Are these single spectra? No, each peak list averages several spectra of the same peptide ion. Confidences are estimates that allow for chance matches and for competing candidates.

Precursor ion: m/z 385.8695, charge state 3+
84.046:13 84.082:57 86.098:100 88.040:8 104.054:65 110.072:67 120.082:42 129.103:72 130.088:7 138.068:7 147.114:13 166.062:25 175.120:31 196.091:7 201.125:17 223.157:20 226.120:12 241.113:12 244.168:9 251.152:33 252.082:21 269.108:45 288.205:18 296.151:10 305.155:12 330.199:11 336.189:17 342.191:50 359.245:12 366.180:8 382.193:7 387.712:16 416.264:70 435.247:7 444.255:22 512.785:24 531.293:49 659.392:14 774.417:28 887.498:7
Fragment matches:
* 175.120 = y1+
* 288.205 = y2+
* 359.245 = y3+
* 416.264 = y4+
* 531.293 = y5+
* 659.392 = y6+
* 330.199 = y6++
* 774.417 = y7+
* 387.712 = y7++
* 887.498 = y8+
* 444.255 = y8++
* 512.785 = y9++
* 342.191 = y9+++
* 269.108 = b2+
* 382.193 = b3+
* 435.247 = y8-H2O++
* 241.113 = a2+
* 223.157 = int(HL-CO)
* 251.152 = int(HL)
* 366.180 = int(HLD)
* 84.082 = imm. K-NH3
* 86.098 = imm. L/I
* 88.040 = imm. D
* 104.054 = imm. M
* 110.072 = imm. H
Leading candidate: MHLDKDGAIR, confident
Modified residues: none
Elemental formula: C48H82N16O15S
Protein's organism: Escherichia coli

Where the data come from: Organism of origin: Escherichia coli. Precursors were fragmented using HCD.